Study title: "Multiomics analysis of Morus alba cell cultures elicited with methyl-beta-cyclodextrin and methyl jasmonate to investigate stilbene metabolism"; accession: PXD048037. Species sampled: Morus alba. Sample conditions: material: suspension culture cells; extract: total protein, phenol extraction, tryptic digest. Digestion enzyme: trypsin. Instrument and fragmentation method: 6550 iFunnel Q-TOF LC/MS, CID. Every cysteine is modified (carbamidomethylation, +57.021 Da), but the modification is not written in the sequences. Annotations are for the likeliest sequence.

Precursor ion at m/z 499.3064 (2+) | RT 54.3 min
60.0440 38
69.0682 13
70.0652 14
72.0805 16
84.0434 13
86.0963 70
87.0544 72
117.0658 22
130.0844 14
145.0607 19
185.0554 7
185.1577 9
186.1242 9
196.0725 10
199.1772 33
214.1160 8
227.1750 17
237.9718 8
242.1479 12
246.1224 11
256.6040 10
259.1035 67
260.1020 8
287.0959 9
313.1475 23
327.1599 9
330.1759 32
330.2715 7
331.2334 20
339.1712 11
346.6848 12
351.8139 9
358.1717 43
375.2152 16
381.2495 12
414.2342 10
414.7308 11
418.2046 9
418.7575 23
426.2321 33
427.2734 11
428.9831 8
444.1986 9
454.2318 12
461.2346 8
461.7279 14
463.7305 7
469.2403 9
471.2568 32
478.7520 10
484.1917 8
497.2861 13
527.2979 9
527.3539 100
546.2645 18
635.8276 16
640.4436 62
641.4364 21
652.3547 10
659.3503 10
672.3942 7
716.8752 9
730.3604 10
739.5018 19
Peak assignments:
331.2334 y3
527.3539 y5
640.4436 y6
739.5018 y7
145.0607 b2
259.1035 b3
358.1717 b4
471.2568 b5
130.0844 y1-NH3
454.2318 b5-NH3
60.0440 a1
117.0658 a2
330.1759 a4
381.2495 internal LPVA
70.0652 imm. P
72.0805 imm. V
86.0963 imm. L/I
87.0544 imm. N
Rank 1: SGNVLPVALK, probability 0.99
Mods: none | Molecular formula: C45H80N12O13 | Calculated monoisotopic mass: 996.5968 Da | From protein: Protein groES (L484_010016, W9QG08) | Location: 53-62 | Precursor neutral mass: 996.598 Da | Residues whose order the peaks leave open: S1-G2, P6-V7, A8-K10